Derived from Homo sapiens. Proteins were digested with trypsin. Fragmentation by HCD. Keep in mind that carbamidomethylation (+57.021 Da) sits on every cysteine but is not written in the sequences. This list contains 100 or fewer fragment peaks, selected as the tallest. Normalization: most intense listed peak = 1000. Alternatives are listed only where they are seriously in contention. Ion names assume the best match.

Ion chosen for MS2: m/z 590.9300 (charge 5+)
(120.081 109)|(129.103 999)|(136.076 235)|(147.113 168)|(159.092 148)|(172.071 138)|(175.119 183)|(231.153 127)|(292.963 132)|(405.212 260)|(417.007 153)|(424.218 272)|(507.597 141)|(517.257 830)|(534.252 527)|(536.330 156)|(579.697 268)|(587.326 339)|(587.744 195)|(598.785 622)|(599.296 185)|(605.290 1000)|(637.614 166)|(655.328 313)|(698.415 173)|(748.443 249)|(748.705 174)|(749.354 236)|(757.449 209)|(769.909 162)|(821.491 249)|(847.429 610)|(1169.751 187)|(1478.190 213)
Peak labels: 175.12 -> y(1) | 405.21 -> y(3) | 534.25 -> y(4) | 605.29 -> y(5) | 847.43 -> y(8) | 424.22 -> y(8) 2+ | 517.26 -> y(9) 2+ | 598.79 -> y(10) 2+ | 655.33 -> y(11) 2+ | 769.91 -> y(13) 2+ | 129.10 -> b(2) 2+ | 757.45 -> b(13) 2+ | 821.49 -> b(14) 2+ | 698.42 -> b(12)-NH3 2+ | 748.44 -> b(13)-H2O 2+ | 587.33 -> precursor-H2O 5+ | 136.08 -> Y immonium | 159.09 -> W immonium
Candidate sequences:
1. KKGWRRSSLVITTKLYWGGKAETER	probable
Modified residues: none; Molecular formula: C133H216N40O36; Share of listed intensity explained: 73%; From protein: Voltage-gated potassium channel subunit beta-1 (KCNAB1, Q14722); Location: 157-181; Species: Homo sapiens; Measured neutral mass: 2949.614 Da; Residues the ladder does not order: G3-T12, G18-K20, T23-E24